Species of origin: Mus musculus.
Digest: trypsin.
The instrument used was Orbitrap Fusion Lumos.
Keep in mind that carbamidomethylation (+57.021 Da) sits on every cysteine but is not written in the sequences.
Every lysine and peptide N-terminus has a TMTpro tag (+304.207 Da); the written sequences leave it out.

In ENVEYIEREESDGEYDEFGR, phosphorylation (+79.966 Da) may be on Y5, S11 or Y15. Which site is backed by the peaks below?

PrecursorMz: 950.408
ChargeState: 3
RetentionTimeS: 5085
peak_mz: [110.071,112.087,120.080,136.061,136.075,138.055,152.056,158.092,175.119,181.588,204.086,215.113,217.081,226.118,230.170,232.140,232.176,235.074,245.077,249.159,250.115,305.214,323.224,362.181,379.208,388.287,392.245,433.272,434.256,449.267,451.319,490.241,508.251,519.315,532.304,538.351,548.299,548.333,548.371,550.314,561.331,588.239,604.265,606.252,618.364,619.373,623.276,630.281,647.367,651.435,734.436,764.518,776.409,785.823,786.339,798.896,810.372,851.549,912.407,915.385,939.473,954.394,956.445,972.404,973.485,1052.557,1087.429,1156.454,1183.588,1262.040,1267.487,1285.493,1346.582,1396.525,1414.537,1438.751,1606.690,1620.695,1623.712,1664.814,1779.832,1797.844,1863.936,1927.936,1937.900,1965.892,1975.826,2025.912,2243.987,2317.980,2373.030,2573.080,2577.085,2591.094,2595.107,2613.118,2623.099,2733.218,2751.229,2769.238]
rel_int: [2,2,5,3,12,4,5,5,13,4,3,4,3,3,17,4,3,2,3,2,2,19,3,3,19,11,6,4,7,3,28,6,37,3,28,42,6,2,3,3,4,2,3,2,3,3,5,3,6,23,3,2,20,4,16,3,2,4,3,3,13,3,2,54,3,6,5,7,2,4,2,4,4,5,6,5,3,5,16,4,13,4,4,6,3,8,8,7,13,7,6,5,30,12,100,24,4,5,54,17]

The peptide is ENVEYIEREES[Phospho]DGEYDEFGR; the site is S11. A fit to y6 at 786.339, y8 at 972.404 and y9 at 1087.429 is obtained with S11 and not with Y15. S11 fits b5 at 939.473 and b6 at 1052.557; the alternative, Y5, fails to.

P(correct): 0.99
Identified fragments: immonium R-NH3 at 112.09; immonium F at 120.08; immonium Y at 136.08; y1-NH3 at 158.09; y1 at 175.12; y2-NH3 at 215.11; y2 at 232.14; intact tag at 305.21; y3-NH3 at 362.18; y3 at 379.21; b1 at 434.26; y4-H2O at 490.24; y4 at 508.25; b2 at 548.30; y5-NH3 at 606.25; a3 at 619.37; y5 at 623.28; b3 at 647.37; b4 at 776.41; y13-H3PO4++ at 785.82; y6 at 786.34; y7 at 915.39; b5 at 939.47; y8-H2O at 954.39; y8 at 972.40; b6 at 1052.56; y9 at 1087.43; y10-H3PO4 at 1156.45; y11-H3PO4 at 1285.49; y12-H3PO4 at 1414.54; b11-H3PO4 at 1664.81; b12-H3PO4 at 1779.83; b14-H3PO4 at 1965.89; y16-H3PO4 at 1975.83; b16-H3PO4 at 2243.99; y19-H3PO4 at 2317.98; b17-H3PO4 at 2373.03